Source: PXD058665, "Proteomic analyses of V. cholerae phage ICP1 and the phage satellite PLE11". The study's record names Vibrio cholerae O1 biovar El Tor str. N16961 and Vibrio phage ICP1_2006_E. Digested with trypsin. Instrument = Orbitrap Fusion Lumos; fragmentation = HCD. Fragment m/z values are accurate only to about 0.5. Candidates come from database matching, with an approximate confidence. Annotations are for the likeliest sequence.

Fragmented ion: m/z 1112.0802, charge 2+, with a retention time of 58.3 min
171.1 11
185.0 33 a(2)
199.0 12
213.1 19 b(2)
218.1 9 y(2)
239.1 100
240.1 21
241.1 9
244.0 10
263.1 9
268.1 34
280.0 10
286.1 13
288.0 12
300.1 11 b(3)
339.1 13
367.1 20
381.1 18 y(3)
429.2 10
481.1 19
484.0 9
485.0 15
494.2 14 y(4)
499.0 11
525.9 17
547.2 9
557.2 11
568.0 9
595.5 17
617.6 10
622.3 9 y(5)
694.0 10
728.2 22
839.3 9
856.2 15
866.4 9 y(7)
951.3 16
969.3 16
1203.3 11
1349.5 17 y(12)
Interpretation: LVSPTVGGYPSNNAEDKIYAK
Probability: 0.90
Monoisotopic mass: 2222.1219 Da
Mass error: +10.8 ppm
Bonds covered: 8 of 20
Source protein: Oligopeptide ABC transporter, periplasmic oligopeptide-binding protein (VC_1091, Q9KT14)
Protein positions: 516-536
Stretches of unproven order: L1-V2, P4-Y9, P10-A14, E15-D16, A20-K21